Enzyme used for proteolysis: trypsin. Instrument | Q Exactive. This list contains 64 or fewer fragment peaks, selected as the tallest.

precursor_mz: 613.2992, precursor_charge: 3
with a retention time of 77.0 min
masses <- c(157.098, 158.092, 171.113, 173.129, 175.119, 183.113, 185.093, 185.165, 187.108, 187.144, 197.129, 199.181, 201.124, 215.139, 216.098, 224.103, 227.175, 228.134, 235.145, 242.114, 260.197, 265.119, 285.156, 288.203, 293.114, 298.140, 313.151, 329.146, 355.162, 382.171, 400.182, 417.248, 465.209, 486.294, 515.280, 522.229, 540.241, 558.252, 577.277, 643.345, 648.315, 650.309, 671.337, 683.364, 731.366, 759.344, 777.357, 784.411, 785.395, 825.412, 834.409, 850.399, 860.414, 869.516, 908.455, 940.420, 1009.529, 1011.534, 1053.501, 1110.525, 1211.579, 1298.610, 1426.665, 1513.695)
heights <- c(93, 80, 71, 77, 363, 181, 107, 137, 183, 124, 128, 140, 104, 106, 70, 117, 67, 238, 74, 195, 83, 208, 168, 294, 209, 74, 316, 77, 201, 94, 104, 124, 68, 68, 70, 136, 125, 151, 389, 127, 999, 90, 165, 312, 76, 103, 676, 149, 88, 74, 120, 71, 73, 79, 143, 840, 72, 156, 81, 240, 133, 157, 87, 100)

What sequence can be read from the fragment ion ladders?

With m/z 613.2992 and charge 3+, the precursor has a neutral mass of 1836.876 Da.

Starting from water plus a proton (19.018), the y series reads from the C-terminus:
y1 175.119: +156.101 = R
y2 288.203: +113.084 = L/I
y3 417.248: +129.045 = E
y4 577.277: +160.029 = C(+57.02)
y5 648.315: +71.038 = A
y6 777.357: +129.042 = E
y7 940.420: +163.063 = Y
y8 1053.501: +113.081 = L/I
y9 1110.525: +57.024 = G
y10 1211.579: +101.054 = T
y11 1298.610: +87.031 = S
y ion 1426.665: +128.055 = possibly Q, or A + G (order not shown)
y ion 1513.695: +87.030 = S
Between the last y ion and the whole peptide (MH+): 324.19 = unidentified residues

What the steps support is {324.19}S{128.055}STGLYEAC[Carbamidomethyl]ELR; they leave the rest open. Mass does not tell L from I, so L stands for either.

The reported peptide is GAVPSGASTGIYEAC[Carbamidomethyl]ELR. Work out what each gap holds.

324.19 = GAVP (calculated 324.180)
128.055 = GA (calculated 128.059)
Its calculated mass is 1836.868 Da, and the precursor gives 1836.876.

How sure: 0.99
Peak identities:
mz,ion
157.098,internal PS-CO
158.092,y1-NH3
171.113,internal AV
175.119,y1
185.093,internal PS
197.129,internal VP
216.098,internal SGA
224.103,internal PSG-H2O
228.134,b3
242.114,internal PSG
265.119,internal YE-CO
288.203,y2
293.114,internal YE
313.151,internal PSGA
400.182,internal PSGAS
417.248,y3
577.277,y4
648.315,y5
759.344,y6-H2O
777.357,y6
940.420,y7
1053.501,y8
1110.525,y9
1211.579,y10
1298.610,y11
1426.665,y13
1513.695,y14